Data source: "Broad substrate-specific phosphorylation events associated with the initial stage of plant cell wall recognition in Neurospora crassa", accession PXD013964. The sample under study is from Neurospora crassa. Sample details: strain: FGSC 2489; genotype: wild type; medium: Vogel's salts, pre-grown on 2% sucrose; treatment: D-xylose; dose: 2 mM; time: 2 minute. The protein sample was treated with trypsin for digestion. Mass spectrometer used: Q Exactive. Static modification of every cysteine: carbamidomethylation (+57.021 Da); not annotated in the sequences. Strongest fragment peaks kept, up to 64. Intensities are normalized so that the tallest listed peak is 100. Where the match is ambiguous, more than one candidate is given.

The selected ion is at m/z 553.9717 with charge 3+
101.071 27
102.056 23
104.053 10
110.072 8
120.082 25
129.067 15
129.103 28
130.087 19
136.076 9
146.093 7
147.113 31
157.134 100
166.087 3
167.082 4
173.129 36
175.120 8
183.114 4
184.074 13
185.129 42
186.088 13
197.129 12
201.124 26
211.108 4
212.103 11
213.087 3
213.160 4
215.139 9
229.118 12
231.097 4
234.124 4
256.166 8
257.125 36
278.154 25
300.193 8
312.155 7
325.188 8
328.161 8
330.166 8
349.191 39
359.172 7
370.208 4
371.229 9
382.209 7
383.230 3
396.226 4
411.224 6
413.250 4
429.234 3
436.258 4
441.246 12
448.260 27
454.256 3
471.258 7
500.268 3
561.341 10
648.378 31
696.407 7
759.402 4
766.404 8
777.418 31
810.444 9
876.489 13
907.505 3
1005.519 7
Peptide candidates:
1. AIAGQLTEVESLVAMK: very high, 99%
Formula: C72H126N18O24S; Precursor error: +1.2 ppm; Matched intensity: 80%; Bond coverage: 11 of 15; Protein: NADH-ubiquinone oxidoreductase 78 kDa subunit, mitochondrial (nuo78, P24918)
Annotation: immonium Q 101.071; immonium E 102.056; immonium M 104.053; internal-AG 129.067; y1-H2O 129.103; y1-NH3 130.087; y1 147.113; a2 157.134; internal-SL-CO 173.129; internal-SL-H2O 183.114; b2 185.129; internal-GQ 186.088; internal-LT-H2O 197.129; internal-SL 201.124; internal-EV-H2O 211.108; internal-TE-H2O 213.087; internal-LV 213.160; internal-LT 215.139; internal-EV 229.118; internal-TE 231.097; b3 256.166; internal-AGQ 257.125; y2 278.154; internal-SLV 300.193; internal-TEV-H2O 312.155; internal-TEV 330.166; y3 349.191; internal-IAGQ 370.208; internal-SLVA 371.229; a5 413.250; internal-VESL 429.234; b5 441.246; y4 448.260; y5 561.341; y6 648.378; y7-H2O 759.402; b8-H2O 766.404; y7 777.418; y8 876.489